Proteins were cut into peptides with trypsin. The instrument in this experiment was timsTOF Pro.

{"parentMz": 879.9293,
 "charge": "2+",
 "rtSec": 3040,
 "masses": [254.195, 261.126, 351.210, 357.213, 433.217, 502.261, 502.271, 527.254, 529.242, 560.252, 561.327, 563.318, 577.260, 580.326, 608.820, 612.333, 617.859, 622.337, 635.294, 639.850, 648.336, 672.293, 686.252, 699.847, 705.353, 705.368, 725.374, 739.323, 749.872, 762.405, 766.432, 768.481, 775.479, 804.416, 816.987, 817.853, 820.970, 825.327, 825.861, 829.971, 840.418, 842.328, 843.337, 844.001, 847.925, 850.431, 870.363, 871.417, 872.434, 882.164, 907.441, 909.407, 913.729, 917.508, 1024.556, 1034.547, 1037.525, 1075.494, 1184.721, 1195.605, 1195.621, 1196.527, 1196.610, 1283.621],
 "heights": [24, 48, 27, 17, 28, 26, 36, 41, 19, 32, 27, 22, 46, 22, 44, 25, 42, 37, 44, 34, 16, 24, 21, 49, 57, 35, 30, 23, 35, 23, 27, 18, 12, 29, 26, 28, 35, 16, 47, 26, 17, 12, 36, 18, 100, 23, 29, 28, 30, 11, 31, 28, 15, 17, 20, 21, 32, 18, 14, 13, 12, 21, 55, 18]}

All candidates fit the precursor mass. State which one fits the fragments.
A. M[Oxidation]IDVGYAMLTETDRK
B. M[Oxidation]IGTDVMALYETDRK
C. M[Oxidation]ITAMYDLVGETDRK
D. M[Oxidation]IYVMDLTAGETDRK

Option C.

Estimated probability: 95%
Peak annotations: 261.126 = b2 | 433.217 = b4 | 502.261 = y4-NH3 | 648.336 = y5 | 705.353 = y6 | 749.872 = y13^2 | 804.416 = y7 | 842.328 = b7 | 847.925 = parent-CH4SO^2 | 871.417 = parent-NH3^2 | 917.508 = y8 | 1195.605 = y10